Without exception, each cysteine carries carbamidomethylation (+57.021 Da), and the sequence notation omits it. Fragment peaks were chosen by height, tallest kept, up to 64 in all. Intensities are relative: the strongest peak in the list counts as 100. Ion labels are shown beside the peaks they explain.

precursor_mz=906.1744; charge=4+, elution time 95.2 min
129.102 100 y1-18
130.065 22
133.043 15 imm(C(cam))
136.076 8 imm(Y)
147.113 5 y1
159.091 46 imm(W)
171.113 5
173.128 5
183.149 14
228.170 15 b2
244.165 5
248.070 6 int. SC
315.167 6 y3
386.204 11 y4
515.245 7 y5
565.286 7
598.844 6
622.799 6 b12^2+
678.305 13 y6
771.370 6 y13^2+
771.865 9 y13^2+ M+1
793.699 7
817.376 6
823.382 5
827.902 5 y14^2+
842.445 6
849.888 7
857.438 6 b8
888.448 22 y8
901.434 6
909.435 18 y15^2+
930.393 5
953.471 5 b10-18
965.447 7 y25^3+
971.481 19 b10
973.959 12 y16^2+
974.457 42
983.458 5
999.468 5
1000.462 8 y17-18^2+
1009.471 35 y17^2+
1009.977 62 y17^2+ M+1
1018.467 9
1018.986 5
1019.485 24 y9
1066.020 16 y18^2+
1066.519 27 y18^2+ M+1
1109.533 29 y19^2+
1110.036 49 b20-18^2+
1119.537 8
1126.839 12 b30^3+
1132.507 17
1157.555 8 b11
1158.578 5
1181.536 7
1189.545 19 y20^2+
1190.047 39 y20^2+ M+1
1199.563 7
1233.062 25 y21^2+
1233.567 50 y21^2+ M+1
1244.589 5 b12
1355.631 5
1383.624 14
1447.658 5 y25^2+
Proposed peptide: KVPTSNTEGGWSCSLAEYIRHNDMPIYEAAD[-18.0106]K
Estimated confidence: probable, 85%
Close rivals: none
Modified residues: dehydration on D31
Calculated mass: 3620.6664 Da
Mass error: +0.6 ppm
Share of listed intensity explained: 76%
Cleavages seen: 21 of 31
Neutral mass: 3620.668 Da
Order not fixed by the main ion series: K1-V2, P3-T7, R20-D23, P25-I26

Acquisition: Digestion was done with trypsin. The measurements used Orbitrap Exploris 480 as the mass spectrometer and HCD for fragmentation.